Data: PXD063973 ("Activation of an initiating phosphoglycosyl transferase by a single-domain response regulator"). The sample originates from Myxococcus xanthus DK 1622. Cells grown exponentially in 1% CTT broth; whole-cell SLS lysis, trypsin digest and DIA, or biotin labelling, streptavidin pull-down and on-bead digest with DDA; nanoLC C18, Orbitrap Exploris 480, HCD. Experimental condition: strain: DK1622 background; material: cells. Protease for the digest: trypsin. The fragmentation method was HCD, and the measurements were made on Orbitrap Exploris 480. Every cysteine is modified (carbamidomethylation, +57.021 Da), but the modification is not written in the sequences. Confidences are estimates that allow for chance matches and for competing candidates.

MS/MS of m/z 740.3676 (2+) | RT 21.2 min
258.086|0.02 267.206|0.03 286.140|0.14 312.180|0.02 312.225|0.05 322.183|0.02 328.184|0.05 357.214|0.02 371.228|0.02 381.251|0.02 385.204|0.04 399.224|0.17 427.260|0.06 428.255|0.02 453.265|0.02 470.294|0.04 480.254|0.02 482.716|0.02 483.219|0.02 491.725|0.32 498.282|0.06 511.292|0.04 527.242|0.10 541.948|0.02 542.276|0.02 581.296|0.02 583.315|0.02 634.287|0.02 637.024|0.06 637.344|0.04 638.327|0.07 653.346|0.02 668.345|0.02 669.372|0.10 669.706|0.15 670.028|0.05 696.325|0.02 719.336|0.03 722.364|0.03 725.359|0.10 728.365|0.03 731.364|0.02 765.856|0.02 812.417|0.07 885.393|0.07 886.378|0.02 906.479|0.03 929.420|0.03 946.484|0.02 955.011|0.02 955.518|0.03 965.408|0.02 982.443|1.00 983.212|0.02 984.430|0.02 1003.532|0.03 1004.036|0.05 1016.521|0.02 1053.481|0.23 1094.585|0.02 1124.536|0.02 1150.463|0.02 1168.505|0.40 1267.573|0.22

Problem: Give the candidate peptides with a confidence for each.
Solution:
- VLVDAPCSGTGTFR (prob. 99%)

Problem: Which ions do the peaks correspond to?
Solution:
982.443: y9
1168.505: y11
491.725: y9^2+
1053.481: y10
1267.573: y12
399.224: internal LVDA
286.140: internal VDA
527.242: y10^2+
725.359: y7
885.393: y8
638.327: y6
427.260: b4
328.184: internal LVD
312.225: b3
731.364: prec-H2O^2+
480.254: y4
322.183: y2
965.408: y9-NH3
634.287: y12^2+
483.219: y9-NH3^2+
581.296: y5
482.716: y9-H2O^2+

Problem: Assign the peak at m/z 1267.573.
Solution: You are looking at y12 at m/z 1267.573, which corresponds to the last 12 residues (VDAPCSGTGTFR), charge 1+.

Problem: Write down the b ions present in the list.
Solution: b3 and b4.

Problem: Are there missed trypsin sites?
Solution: Missed sites: 0.